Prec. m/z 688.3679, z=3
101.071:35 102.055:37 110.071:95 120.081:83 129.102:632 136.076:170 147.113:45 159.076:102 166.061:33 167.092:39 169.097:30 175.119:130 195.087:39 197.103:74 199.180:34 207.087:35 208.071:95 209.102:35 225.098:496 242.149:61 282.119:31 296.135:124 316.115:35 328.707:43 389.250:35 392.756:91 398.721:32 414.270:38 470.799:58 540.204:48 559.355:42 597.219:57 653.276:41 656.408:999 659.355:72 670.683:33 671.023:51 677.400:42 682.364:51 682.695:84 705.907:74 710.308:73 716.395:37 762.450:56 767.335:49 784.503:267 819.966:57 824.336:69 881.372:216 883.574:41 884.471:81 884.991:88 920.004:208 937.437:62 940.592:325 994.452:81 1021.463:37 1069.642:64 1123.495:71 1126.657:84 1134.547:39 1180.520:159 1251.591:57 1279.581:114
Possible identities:
* SHAEDLGNLE[Carbamidomethyl]GVKPAVLTR: moderate, 65%
Precursor neutral mass: 2062.082 Da
Matched peaks:
102.055  imm. E
110.071  imm. H
169.097  internal PA
175.119  y1
197.103  a2
207.087  b2-H2O
209.102  internal HA
225.098  b2
296.135  b3
316.115  internal AED
328.707  y6(2+)
389.250  y3
392.756  y7(2+)
470.799  y9(2+)
540.204  b5
559.355  y5
656.408  y6
659.355  y18(3+)
677.400  y12(2+)
682.364  prec-H2O(3+)
682.695  prec-NH3(3+)
705.907  y13(2+)
710.308  b7
762.450  y14(2+)
784.503  y7
819.966  y15(2+)
883.574  y8
920.004  y17(2+)
937.437  b9
940.592  y9
1123.495  b10
1126.657  y10
1180.520  b11
1251.591  a12
1279.581  b12

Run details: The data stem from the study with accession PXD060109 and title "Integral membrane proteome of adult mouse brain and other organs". The sample under study is from Mus musculus. Recorded for this sample: genotype: wild type; material: lung; extract: integral membrane fraction (carbonate-extracted); time: adult. Protein cleavage by trypsin.